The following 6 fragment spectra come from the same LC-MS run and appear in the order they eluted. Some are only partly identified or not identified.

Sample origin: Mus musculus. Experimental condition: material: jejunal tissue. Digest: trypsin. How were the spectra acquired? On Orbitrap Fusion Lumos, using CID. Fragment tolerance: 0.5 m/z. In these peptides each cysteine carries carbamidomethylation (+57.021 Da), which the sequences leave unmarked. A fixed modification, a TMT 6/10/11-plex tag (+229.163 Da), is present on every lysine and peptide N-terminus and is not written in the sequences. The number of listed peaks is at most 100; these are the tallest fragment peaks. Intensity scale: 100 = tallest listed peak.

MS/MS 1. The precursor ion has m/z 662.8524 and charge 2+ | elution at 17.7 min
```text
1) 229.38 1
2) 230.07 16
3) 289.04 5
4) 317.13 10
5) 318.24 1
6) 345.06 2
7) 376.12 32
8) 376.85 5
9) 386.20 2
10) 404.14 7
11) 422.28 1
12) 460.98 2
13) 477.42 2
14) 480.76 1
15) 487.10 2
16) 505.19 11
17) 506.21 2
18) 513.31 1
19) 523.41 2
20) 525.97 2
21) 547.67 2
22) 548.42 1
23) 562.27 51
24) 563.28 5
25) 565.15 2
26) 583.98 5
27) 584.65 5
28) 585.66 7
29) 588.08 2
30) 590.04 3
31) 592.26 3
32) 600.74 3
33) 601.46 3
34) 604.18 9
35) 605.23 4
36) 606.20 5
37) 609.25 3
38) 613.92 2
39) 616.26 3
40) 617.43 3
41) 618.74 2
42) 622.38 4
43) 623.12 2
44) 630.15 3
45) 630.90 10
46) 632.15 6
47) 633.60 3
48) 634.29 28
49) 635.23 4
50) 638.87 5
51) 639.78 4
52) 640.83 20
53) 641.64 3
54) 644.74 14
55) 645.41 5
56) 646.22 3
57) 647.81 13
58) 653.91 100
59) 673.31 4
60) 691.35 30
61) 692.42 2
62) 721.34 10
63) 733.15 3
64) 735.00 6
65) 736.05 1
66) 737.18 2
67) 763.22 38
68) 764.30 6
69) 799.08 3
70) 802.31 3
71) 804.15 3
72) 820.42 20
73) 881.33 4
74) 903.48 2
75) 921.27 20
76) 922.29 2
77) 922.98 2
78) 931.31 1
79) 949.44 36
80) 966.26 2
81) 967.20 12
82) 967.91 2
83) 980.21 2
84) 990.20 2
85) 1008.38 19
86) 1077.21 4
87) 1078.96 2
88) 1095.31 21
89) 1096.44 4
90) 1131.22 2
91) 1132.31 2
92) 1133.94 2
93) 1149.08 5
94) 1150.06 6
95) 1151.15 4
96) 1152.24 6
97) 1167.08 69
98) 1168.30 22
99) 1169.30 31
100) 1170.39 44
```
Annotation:
y3	562.27
y4	691.35
y6	921.27
y7	1008.38
b1	317.13
b2	404.14
b4	634.29
b5	763.22
b7	949.44
y4-H2O	673.31
y6-H2O	903.48
b2-H2O	386.20
b4-H2O	616.26
a1	289.04
y1 or a2	376.12
b3 or y2	505.19
y5 or b6	820.42
parent-H2O++	653.91
y3 M+1	563.28
b4 M+1	635.23
y4 M+1	692.42
b5 M+1	764.30
y6 M+1	922.29
Interpretation: SSTEEGEK - 99%
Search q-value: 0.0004
Peptide ends: one end was not made by the enzyme

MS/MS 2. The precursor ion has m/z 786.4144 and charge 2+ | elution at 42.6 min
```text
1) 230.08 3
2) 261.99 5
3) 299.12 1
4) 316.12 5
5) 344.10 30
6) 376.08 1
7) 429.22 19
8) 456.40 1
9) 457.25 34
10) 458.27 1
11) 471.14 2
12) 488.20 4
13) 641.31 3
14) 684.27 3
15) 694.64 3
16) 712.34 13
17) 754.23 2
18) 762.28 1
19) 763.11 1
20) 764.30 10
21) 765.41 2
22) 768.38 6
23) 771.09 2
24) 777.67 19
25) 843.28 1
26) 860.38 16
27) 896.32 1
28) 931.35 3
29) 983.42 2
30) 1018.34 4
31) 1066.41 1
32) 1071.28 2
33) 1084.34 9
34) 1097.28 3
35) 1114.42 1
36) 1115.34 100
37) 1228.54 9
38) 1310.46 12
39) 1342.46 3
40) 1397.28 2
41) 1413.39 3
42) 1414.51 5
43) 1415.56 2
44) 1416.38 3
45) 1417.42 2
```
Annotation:
y2	261.99
y4	488.20
y8	860.38
y9	931.35
y10	1018.34
y11	1115.34
y12	1228.54
b1	344.10
b2	457.25
b4	641.31
b5	712.34
b8	983.42
b9	1084.34
b11	1310.46
y4-NH3	471.14
a1	316.12
a2	429.22
a5	684.27
b2 M+1	458.27
Interpretation: NIPSAPSSTPESR - 99%
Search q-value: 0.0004
Peptide ends: one end was not made by the enzyme

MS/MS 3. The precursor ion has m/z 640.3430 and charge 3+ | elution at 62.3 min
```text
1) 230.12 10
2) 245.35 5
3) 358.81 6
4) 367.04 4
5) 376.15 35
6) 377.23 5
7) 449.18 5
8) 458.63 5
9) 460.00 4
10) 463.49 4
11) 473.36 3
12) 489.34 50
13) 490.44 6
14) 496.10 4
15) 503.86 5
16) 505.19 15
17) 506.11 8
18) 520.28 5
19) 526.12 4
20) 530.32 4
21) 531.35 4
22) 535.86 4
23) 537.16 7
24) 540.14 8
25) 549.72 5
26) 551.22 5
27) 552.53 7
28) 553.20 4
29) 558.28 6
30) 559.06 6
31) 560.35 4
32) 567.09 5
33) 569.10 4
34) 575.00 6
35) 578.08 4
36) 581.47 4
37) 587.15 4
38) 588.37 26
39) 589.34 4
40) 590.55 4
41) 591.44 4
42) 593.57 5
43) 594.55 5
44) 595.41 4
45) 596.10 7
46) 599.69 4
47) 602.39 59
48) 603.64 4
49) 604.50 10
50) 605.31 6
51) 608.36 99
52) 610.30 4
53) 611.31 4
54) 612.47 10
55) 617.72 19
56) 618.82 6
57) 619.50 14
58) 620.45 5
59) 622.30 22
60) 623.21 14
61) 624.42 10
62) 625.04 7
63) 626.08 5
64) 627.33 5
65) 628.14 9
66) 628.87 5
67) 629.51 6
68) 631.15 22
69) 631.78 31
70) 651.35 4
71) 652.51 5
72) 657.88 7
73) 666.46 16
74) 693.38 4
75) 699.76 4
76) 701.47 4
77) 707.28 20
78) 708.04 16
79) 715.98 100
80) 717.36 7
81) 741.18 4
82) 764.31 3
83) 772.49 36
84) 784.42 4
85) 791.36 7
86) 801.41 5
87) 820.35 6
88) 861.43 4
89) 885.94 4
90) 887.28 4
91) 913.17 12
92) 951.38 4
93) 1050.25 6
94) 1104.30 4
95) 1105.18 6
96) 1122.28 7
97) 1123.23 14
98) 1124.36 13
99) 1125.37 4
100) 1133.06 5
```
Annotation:
y1	376.15
y2	489.34
y3	588.37
b2	473.36
b3	530.32
b6	861.43
b9++	602.39
b10++	666.46
b11++	715.98
b12++	772.49
b11-H2O++ or b11-NH3++	707.28
y1 M+1	377.23
y2 M+1	490.44
y3 M+1	589.34
Interpretation: DQGSDEENVQVLK - 90%
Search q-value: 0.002
Peptide ends: one end was not made by the enzyme

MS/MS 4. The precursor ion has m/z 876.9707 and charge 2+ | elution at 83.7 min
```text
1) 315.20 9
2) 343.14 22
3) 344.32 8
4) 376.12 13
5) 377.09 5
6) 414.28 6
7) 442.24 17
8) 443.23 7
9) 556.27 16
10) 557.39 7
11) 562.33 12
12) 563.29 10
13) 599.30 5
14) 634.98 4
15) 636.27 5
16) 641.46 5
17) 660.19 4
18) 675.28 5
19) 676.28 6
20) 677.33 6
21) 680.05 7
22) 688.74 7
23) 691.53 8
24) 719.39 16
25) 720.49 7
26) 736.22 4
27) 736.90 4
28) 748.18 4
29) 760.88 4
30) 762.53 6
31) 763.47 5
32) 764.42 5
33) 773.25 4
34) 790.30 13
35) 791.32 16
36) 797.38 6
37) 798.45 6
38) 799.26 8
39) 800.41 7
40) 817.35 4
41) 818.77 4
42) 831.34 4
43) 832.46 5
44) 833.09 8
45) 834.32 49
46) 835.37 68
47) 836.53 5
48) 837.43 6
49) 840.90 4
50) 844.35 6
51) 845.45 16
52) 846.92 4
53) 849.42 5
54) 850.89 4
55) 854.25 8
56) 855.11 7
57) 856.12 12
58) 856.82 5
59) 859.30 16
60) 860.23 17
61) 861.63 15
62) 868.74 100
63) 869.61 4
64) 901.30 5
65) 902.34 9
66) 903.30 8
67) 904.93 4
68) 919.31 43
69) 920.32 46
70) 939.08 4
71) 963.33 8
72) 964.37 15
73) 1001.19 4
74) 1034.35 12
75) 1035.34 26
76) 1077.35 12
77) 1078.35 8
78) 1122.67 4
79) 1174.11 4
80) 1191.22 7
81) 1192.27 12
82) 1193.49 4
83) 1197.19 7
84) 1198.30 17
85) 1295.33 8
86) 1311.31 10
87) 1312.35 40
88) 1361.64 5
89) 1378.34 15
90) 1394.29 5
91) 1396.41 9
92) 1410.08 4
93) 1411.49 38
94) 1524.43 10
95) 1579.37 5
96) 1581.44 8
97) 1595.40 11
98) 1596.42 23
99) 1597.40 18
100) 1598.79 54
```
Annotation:
y1	376.12
y2	562.33
y3	676.28
y4	790.30
y5	919.31
y6	1034.35
y7++	599.30
b1	343.14
b2	442.24
b3	556.27
b4	719.39
b5	834.32
b6	963.33
b7	1077.35
y4-NH3	773.25
y5-H2O	901.30
y5-NH3	902.34
b5-NH3	817.35
a1	315.20
a2	414.28
parent-NH3++	868.74
y1 M+1	377.09
b3 M+1	557.39
b4 M+1	720.49
b7 M+1	1078.35
Interpretation: LVNYDENNWK - 99%
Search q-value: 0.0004
Peptide ends: one end was not made by the enzyme

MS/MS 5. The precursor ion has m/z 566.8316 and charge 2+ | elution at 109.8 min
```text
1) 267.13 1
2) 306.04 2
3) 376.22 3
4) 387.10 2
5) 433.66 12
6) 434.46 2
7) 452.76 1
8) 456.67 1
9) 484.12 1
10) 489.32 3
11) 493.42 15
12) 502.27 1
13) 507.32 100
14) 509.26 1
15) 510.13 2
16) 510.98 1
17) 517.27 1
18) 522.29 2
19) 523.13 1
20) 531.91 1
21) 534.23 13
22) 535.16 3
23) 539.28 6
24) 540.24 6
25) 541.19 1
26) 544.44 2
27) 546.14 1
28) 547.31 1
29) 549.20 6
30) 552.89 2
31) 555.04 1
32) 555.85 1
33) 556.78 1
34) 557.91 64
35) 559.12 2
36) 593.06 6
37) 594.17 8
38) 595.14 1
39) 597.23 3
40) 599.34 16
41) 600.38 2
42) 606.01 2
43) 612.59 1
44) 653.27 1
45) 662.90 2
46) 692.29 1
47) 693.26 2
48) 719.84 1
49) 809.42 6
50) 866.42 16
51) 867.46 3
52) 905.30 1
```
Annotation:
y5	534.23
b4	599.34
b6	809.42
b7	866.42
parent-H2O++	557.91
y5 M+1	535.16
b4 M+1	600.38
b7 M+1	867.46
Interpretation: GAQLPLGFT - 45% / other - 55%

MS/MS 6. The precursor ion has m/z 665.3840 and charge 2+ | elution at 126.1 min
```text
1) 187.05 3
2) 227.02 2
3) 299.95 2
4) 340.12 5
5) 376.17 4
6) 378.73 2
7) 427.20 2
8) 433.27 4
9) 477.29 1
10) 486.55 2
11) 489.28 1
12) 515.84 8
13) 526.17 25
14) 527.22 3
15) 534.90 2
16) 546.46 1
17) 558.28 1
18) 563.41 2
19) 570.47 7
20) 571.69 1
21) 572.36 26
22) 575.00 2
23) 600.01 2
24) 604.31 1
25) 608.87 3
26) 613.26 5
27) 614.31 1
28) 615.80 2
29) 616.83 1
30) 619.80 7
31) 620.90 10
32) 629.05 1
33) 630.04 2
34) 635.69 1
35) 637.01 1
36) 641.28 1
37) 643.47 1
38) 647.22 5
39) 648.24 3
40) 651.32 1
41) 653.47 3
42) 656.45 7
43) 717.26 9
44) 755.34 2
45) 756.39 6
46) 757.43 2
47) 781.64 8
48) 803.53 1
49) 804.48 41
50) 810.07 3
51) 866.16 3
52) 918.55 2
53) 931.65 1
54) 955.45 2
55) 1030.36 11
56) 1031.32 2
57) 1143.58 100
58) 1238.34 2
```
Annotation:
y2	187.05
y5	526.17
y6	613.26
b4	717.26
b5	804.48
b7	1030.36
b8	1143.58
parent-H2O++	656.45
y5 M+1	527.22
y6 M+1	614.31
b7 M+1	1031.32
Interpretation: LNFLSPELPA - 99%
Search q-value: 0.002
Peptide ends: one end was not made by the enzyme